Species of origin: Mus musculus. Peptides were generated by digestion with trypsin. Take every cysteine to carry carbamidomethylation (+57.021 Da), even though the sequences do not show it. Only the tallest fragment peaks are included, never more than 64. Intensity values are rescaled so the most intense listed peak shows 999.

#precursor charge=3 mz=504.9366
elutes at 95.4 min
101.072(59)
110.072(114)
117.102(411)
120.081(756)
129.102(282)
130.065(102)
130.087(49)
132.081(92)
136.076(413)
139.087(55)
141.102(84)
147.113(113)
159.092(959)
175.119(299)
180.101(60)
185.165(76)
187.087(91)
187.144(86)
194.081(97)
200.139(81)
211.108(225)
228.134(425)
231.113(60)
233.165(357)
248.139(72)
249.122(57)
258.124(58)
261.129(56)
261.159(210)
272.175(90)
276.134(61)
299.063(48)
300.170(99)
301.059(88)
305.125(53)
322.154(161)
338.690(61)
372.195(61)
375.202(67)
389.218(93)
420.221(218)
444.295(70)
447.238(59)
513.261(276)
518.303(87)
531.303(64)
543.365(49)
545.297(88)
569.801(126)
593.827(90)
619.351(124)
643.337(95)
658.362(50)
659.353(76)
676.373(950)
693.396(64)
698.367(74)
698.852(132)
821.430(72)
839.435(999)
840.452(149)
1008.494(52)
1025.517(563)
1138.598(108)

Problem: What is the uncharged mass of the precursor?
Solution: 1511.788 Da = 3 × (m/z − 1.00728).

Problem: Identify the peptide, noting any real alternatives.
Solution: {"VQFLWYGTTNKR": 0.99}

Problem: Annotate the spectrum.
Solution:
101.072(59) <immonium Q>
110.072(114) <?>
117.102(411) <?>
120.081(756) <immonium F>
129.102(282) <?>
130.065(102) <?>
130.087(49) <?>
132.081(92) <?>
136.076(413) <immonium Y>
139.087(55) <?>
141.102(84) <?>
147.113(113) <?>
159.092(959) <immonium W>
175.119(299) <y1>
180.101(60) <?>
185.165(76) <?>
187.087(91) <?>
187.144(86) <?>
194.081(97) <?>
200.139(81) <a2>
211.108(225) <b2-NH3>
228.134(425) <b2>
231.113(60) <?>
233.165(357) <FL-CO internal>
248.139(72) <QF-CO internal>
249.122(57) <?>
258.124(58) <?>
261.129(56) <?>
261.159(210) <FL internal>
272.175(90) <LW-CO internal>
276.134(61) <QF internal>
299.063(48) <?>
300.170(99) <LW internal>
301.059(88) <?>
305.125(53) <?>
322.154(161) <?>
338.690(61) <y6++>
372.195(61) <?>
375.202(67) <b3>
389.218(93) <QFL internal>
420.221(218) <y7++>
444.295(70) <?>
447.238(59) <FLW internal>
513.261(276) <y8++>
518.303(87) <y4>
531.303(64) <?>
543.365(49) <?>
545.297(88) <?>
569.801(126) <y9++>
593.827(90) <?>
619.351(124) <y5>
643.337(95) <y10++>
658.362(50) <y6-H2O>
659.353(76) <?>
676.373(950) <y6>
693.396(64) <?>
698.367(74) <y11-H2O++>
698.852(132) <y11-NH3++>
821.430(72) <y7-H2O>
839.435(999) <y7>
840.452(149) <?>
1008.494(52) <y8-NH3>
1025.517(563) <y8>
1138.598(108) <y9>

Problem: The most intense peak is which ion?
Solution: The peak at m/z 839.435 comes from y7, that is, the last 7 residues (YGTTNKR), charge 1+.

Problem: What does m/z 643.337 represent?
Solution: Ion y10++ is the peak at m/z 643.337: the last 10 residues (FLWYGTTNKR), charge 2+.

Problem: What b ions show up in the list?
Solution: b2 and b3.

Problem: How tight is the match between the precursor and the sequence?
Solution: From the calculated m/z, 504.9368, an error of -0.3 ppm follows.